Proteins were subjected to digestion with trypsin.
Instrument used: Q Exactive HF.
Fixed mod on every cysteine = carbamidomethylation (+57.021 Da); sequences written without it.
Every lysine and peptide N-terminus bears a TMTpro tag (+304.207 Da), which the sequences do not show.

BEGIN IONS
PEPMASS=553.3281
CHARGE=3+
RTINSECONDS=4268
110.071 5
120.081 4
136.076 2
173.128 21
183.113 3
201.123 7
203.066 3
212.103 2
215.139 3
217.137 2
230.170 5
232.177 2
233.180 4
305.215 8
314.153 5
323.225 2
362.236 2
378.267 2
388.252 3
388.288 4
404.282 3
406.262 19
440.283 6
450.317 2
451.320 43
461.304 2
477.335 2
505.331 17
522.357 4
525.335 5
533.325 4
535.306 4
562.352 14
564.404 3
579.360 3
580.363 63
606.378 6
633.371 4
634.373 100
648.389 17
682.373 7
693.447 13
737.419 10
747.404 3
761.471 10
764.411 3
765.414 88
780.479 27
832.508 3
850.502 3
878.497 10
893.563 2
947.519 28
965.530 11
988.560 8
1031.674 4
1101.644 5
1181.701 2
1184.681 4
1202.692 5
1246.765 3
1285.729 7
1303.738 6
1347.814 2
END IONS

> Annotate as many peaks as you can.
- 451.320: y1
- 580.363: y2
- 693.447: y3
- 780.479: y4
- 893.563: y5
- 406.262: b1
- 505.331: b2
- 634.373: b3
- 765.414: b4
- 878.497: b5
- 965.530: b6
- 562.352: y2-H2O
- 747.404: b4-H2O
- 947.519: b6-H2O
- 378.267: a1
- 477.335: a2
- 606.378: a3
- 737.419: a4
- 850.502: a5
- 173.128: internal IS-CO
- 183.113: internal IS-H2O
- 201.123: internal IS
- 305.215: intact tag

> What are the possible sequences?
TVEMISIEK [99%]

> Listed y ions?
y1, y2, y3, y4 and y5.